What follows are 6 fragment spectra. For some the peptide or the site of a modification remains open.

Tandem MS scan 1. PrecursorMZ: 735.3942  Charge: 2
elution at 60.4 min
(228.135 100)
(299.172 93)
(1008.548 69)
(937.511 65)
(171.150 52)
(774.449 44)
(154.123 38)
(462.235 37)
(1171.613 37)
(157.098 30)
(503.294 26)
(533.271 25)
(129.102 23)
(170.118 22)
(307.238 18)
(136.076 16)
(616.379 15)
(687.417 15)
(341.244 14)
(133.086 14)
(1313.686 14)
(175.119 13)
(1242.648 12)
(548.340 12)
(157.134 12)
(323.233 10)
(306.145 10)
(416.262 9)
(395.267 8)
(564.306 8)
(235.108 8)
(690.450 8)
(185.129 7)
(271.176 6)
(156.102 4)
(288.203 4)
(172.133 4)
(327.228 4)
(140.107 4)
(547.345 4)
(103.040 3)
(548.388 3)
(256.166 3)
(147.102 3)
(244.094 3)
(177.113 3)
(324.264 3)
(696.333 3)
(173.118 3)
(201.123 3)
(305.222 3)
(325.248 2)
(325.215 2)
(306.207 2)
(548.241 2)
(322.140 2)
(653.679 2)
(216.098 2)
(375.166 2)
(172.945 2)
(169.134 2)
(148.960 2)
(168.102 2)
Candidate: [Carbamyl]-IAAYAYSALSQIR
Estimated confidence: 0.90
Fragment matches:
(228.135 100) b2
(299.172 93) b3
(1008.548 69) y9
(937.511 65) y8
(171.150 52) unknown
(774.449 44) y7
(154.123 38) unknown
(462.235 37) b4
(1171.613 37) y10
(157.098 30) b1
(503.294 26) y4
(533.271 25) b5
(129.102 23) a1
(170.118 22) unknown
(307.238 18) unknown
(136.076 16) imm. Y
(616.379 15) y5
(687.417 15) y6
(341.244 14) unknown
(133.086 14) unknown
(1313.686 14) y12
(175.119 13) y1
(1242.648 12) y11
(548.340 12) unknown
(157.134 12) int AL-CO
(323.233 10) unknown
(306.145 10) int AAY
(416.262 9) y3
(395.267 8) unknown
(564.306 8) unknown
(235.108 8) int AY
(690.450 8) unknown
(185.129 7) int AL
(271.176 6) a3
(156.102 4) unknown
(288.203 4) y2
(172.133 4) unknown
(327.228 4) unknown
(140.107 4) unknown
(547.345 4) unknown
(103.040 3) unknown
(548.388 3) unknown
(256.166 3) unknown
(147.102 3) unknown
(244.094 3) unknown
(177.113 3) unknown
(324.264 3) unknown
(696.333 3) b6
(173.118 3) unknown
(201.123 3) int LS
(305.222 3) unknown
(325.248 2) unknown
(325.215 2) unknown
(306.207 2) unknown
(548.241 2) unknown
(322.140 2) int AYS
(653.679 2) unknown
(216.098 2) int SQ
(375.166 2) unknown
(172.945 2) unknown
(169.134 2) unknown
(148.960 2) unknown
(168.102 2) unknown

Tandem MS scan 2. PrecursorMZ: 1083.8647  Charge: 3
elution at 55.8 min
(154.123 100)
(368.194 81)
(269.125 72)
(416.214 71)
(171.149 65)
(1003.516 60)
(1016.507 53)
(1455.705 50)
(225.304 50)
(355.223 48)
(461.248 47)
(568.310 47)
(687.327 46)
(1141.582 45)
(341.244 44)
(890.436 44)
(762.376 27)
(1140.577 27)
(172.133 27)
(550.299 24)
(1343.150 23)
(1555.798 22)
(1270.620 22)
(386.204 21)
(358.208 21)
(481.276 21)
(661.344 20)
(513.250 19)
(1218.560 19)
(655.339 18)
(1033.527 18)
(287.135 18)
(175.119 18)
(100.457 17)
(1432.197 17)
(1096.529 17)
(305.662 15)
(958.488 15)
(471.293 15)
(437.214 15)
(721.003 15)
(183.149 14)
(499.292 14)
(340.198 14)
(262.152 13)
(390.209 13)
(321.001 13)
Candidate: AGGTVLSILDEM[Oxidation]ENVFVWEHLQTAEAQSR picked at isotope +3
Estimated confidence: 0.55
Other candidates: AGGTVLSILDEM[Oxidation]EN[Deamidated]VFVWEHLQTAEAQSR picked at isotope +2 [0.35]
Fragment matches, assuming the first:
(154.123 100) unknown
(368.194 81) b5-H2O
(269.125 72) b4-H2O
(416.214 71) unknown
(171.149 65) unknown
(1003.516 60) y9
(1016.507 53) unknown
(1455.705 50) y12
(225.304 50) unknown
(355.223 48) unknown
(461.248 47) y4
(568.310 47) b7-H2O
(687.327 46) unknown
(1141.582 45) y10+i
(341.244 44) unknown
(890.436 44) y8
(762.376 27) y7
(1140.577 27) y10
(172.133 27) unknown
(550.299 24) unknown
(1343.150 23) unknown
(1555.798 22) unknown
(1270.620 22) unknown
(386.204 21) b5
(358.208 21) a5
(481.276 21) b6-H2O
(661.344 20) unknown
(513.250 19) unknown
(1218.560 19) unknown
(655.339 18) unknown
(1033.527 18) unknown
(287.135 18) b4
(175.119 18) y1
(100.457 17) unknown
(1432.197 17) unknown
(1096.529 17) unknown
(305.662 15) unknown
(958.488 15) unknown
(471.293 15) a6
(437.214 15) unknown
(721.003 15) unknown
(183.149 14) unknown
(499.292 14) b6
(340.198 14) unknown
(262.152 13) y2
(390.209 13) y3
(321.001 13) unknown

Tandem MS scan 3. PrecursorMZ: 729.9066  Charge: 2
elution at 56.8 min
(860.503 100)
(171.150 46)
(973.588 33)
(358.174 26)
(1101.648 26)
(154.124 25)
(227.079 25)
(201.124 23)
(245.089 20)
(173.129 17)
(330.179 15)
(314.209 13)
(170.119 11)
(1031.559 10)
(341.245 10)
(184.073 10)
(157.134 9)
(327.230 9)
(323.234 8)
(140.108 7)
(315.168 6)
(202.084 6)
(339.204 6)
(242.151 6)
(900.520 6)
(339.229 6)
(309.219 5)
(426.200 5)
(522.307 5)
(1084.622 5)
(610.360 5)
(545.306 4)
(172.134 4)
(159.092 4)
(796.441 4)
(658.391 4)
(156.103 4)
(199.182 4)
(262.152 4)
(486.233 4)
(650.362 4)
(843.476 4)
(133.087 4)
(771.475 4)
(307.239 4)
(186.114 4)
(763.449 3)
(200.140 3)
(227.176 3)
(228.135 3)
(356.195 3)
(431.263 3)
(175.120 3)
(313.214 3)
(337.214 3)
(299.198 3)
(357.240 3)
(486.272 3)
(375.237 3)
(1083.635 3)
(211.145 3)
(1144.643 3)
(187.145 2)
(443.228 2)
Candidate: [Carbamyl]-SNLQLPLQFLSR
Estimated confidence: 0.90
Fragment matches:
(860.503 100) y7
(171.150 46) unknown
(973.588 33) y8
(358.174 26) b3
(1101.648 26) y9
(154.124 25) unknown
(227.079 25) b2-H2O
(201.124 23) int LS
(245.089 20) b2
(173.129 17) int LS-CO
(330.179 15) a3
(314.209 13) unknown
(170.119 11) unknown
(1031.559 10) unknown
(341.245 10) unknown
(184.073 10) unknown
(157.134 9) unknown
(327.230 9) unknown
(323.234 8) unknown
(140.108 7) unknown
(315.168 6) unknown
(202.084 6) unknown
(339.204 6) int QLP
(242.151 6) int LQ
(900.520 6) unknown
(339.229 6) unknown
(309.219 5) unknown
(426.200 5) unknown
(522.307 5) y4
(1084.622 5) y9-NH3
(610.360 5) unknown
(545.306 4) unknown
(172.134 4) unknown
(159.092 4) unknown
(796.441 4) unknown
(658.391 4) unknown
(156.103 4) unknown
(199.182 4) unknown
(262.152 4) y2
(486.233 4) b4
(650.362 4) y5
(843.476 4) y7-NH3
(133.087 4) unknown
(771.475 4) unknown
(307.239 4) unknown
(186.114 4) unknown
(763.449 3) y6
(200.140 3) int NL-CO
(227.176 3) unknown
(228.135 3) int NL
(356.195 3) int NLQ
(431.263 3) unknown
(175.120 3) y1
(313.214 3) unknown
(337.214 3) unknown
(299.198 3) unknown
(357.240 3) unknown
(486.272 3) int PLQF
(375.237 3) y3
(1083.635 3) y9-H2O
(211.145 3) int LP
(1144.643 3) unknown
(187.145 2) unknown
(443.228 2) unknown

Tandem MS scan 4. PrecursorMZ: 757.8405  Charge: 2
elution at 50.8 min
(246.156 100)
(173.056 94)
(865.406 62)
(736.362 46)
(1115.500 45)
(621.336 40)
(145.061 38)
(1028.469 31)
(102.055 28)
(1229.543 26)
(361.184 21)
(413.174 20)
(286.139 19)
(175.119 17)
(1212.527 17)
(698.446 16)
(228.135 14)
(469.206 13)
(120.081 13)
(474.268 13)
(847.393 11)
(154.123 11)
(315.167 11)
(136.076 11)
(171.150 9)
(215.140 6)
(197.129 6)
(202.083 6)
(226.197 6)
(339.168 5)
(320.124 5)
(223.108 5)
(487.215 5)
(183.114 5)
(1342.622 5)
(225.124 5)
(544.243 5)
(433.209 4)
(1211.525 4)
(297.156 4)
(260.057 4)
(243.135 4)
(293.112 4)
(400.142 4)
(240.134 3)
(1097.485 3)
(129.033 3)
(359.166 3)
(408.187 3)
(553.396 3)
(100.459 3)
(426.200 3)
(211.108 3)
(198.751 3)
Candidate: [Carbamyl]-ELNSYEDFLDAR
Estimated confidence: 0.90
Fragment matches:
(246.156 100) y2
(173.056 94) b1
(865.406 62) y7
(736.362 46) y6
(1115.500 45) y9
(621.336 40) y5
(145.061 38) a1
(1028.469 31) y8
(102.055 28) imm. E
(1229.543 26) y10
(361.184 21) y3
(413.174 20) unknown
(286.139 19) b2
(175.119 17) y1
(1212.527 17) y10-NH3
(698.446 16) unknown
(228.135 14) int LN
(469.206 13) b4-H2O
(120.081 13) imm. F
(474.268 13) y4
(847.393 11) y7-H2O
(154.123 11) unknown
(315.167 11) int LNS
(136.076 11) imm. Y
(171.150 9) unknown
(215.140 6) unknown
(197.129 6) unknown
(202.083 6) int NS
(226.197 6) unknown
(339.168 5) unknown
(320.124 5) unknown
(223.108 5) unknown
(487.215 5) b4
(183.114 5) unknown
(1342.622 5) y11
(225.124 5) unknown
(544.243 5) unknown
(433.209 4) y7^2
(1211.525 4) y10-H2O
(297.156 4) int LNS-H2O
(260.057 4) unknown
(243.135 4) unknown
(293.112 4) int YE
(400.142 4) unknown
(240.134 3) unknown
(1097.485 3) y9-H2O
(129.033 3) unknown
(359.166 3) unknown
(408.187 3) unknown
(553.396 3) unknown
(100.459 3) unknown
(426.200 3) unknown
(211.108 3) unknown
(198.751 3) unknown

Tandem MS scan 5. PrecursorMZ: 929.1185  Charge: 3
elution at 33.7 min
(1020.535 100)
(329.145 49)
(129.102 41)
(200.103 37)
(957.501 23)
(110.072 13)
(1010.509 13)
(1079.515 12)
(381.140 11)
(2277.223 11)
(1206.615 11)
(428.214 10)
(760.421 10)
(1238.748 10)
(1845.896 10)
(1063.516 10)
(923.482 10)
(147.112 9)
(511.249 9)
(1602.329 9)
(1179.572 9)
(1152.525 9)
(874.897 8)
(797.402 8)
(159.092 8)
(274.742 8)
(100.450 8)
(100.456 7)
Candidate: [Carbamyl]-GVEVTVGHEQEEGGKWPYAGTAEAIK
Estimated confidence: 0.40
Other candidates: other [0.60]
Fragment matches:
(1020.535 100) y10
(329.145 49) b3
(129.102 41) y1-H2O
(200.103 37) b2
(957.501 23) unknown
(110.072 13) imm. H
(1010.509 13) unknown
(1079.515 12) b10
(381.140 11) unknown
(2277.223 11) unknown
(1206.615 11) y11
(428.214 10) b4
(760.421 10) y8
(1238.748 10) unknown
(1845.896 10) unknown
(1063.516 10) unknown
(923.482 10) y9
(147.112 9) y1
(511.249 9) b5-H2O
(1602.329 9) unknown
(1179.572 9) y22^2
(1152.525 9) unknown
(874.897 8) b16-NH3^2
(797.402 8) unknown
(159.092 8) imm. W
(274.742 8) unknown
(100.450 8) unknown
(100.456 7) unknown

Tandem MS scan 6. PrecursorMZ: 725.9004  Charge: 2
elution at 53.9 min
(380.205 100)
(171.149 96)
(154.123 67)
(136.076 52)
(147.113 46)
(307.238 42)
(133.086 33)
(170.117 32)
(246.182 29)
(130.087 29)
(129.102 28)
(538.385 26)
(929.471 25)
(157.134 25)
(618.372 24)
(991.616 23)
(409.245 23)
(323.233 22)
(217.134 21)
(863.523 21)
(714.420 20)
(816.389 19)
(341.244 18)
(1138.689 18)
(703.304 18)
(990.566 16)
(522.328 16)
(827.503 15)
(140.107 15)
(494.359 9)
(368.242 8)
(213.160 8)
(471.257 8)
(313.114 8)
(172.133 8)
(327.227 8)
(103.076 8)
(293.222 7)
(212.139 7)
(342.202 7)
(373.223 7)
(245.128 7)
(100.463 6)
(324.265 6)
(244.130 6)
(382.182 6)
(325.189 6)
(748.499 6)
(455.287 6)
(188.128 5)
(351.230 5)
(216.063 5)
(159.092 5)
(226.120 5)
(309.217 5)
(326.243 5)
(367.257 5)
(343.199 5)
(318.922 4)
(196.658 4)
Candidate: [Carbamyl]-GDPFKDIILYVK
Estimated confidence: 0.85
Other candidates: other [0.15]
Fragment matches:
(380.205 100) unknown
(171.149 96) unknown
(154.123 67) unknown
(136.076 52) imm. Y
(147.113 46) y1
(307.238 42) unknown
(133.086 33) unknown
(170.117 32) unknown
(246.182 29) y2
(130.087 29) y1-NH3
(129.102 28) y1-H2O
(538.385 26) unknown
(929.471 25) b8
(157.134 25) unknown
(618.372 24) y10^2
(991.616 23) y8
(409.245 23) y3
(323.233 22) unknown
(217.134 21) unknown
(863.523 21) y7
(714.420 20) int PFKDII
(816.389 19) b7
(341.244 18) unknown
(1138.689 18) y9
(703.304 18) b6
(990.566 16) unknown
(522.328 16) y4
(827.503 15) unknown
(140.107 15) unknown
(494.359 9) unknown
(368.242 8) unknown
(213.160 8) unknown
(471.257 8) unknown
(313.114 8) b3
(172.133 8) unknown
(327.227 8) unknown
(103.076 8) unknown
(293.222 7) unknown
(212.139 7) unknown
(342.202 7) int DII
(373.223 7) int PFK
(245.128 7) unknown
(100.463 6) unknown
(324.265 6) unknown
(244.130 6) unknown
(382.182 6) unknown
(325.189 6) unknown
(748.499 6) y6
(455.287 6) int DIIL
(188.128 5) unknown
(351.230 5) unknown
(216.063 5) b2
(159.092 5) unknown
(226.120 5) unknown
(309.217 5) unknown
(326.243 5) unknown
(367.257 5) unknown
(343.199 5) unknown
(318.922 4) unknown
(196.658 4) unknown

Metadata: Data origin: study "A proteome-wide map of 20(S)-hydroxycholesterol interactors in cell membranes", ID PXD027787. Material from Mus musculus was analysed. Proteins were digested with trypsin. Fragmentation mode: HCD.